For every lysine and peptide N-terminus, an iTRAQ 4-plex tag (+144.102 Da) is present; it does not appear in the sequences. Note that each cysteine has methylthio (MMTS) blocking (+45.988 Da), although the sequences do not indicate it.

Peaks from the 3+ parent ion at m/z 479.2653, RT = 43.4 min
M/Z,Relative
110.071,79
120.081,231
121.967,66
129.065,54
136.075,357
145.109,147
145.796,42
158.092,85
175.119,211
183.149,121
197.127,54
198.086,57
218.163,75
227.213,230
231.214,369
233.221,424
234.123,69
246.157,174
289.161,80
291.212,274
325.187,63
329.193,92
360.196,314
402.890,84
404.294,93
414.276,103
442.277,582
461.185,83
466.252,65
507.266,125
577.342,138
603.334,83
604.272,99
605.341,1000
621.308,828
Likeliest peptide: TPVYPINFAGGR
Estimated confidence: 99%
Also possible: nothing close
Modifications: only the fixed ones
Chemical formula: C64[13C]3H102N17[15N]O17
Error: -0.0 ppm
Bonds covered: 8 of 11
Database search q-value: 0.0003
Stretches of unproven order: P2-V3, P5-I6
Matched peaks: immonium F (120.081), internal-AG (129.065), immonium Y (136.075), whole tag (145.109), y1-NH3 (158.092), y1 (175.119), internal-PV (197.127), a1 (218.163), b1 (246.157), y3 (289.161), internal-PIN (325.187), y4 (360.196), b3 (442.277), y5 (507.266), a4 (577.342), b4 (605.341), y6 (621.308)

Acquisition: Organisms in this study: Triticum aestivum and Triticum turgidum subsp. durum. Sample details: material: wholemeal flour (grain); extract: total extractable protein (50% 1-propanol, Tris-HCl, DTT), tryptic peptides; itraq mix: control cultivar (114, 116) and ATI-silenced line (115, 117). Proteolytic enzyme: trypsin. The measurements were made on Q Exactive HF.